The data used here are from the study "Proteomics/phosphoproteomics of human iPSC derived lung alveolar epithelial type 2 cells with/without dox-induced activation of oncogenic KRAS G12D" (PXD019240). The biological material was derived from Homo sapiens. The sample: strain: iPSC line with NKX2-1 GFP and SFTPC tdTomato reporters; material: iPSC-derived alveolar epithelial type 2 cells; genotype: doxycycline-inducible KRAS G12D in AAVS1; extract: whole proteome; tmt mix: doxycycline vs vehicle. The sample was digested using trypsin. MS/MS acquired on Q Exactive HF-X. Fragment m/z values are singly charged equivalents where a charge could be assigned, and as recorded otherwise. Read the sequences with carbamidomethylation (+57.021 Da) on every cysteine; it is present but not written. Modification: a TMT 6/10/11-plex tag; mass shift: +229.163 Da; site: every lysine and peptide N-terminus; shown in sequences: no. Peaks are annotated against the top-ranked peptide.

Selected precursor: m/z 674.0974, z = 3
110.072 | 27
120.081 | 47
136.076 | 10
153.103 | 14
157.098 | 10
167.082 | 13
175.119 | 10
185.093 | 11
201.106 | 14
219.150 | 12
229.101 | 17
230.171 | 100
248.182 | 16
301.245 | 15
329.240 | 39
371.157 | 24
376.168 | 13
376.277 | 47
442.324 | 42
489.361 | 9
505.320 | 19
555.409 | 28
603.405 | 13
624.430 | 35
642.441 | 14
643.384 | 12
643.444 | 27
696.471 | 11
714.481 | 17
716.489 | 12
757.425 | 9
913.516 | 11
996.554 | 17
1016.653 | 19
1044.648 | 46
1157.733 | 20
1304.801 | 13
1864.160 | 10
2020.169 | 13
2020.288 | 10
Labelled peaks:
ion	m/z
y(1) +K	376.277
y(2) +L	489.361
y(3) +N	603.405
y(4) +L	716.489
b(5)	1044.648
b(6) +I	1157.733
b(7) +F	1304.801
a(5)	1016.653
parent	2020.288
imm(F)	120.081
whole tag	230.171
Best match: LKSQEIFLNLK
Match probability: 0.99
Cleavages seen: 6 of 10 | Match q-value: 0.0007 | Observed mass: 2019.270 Da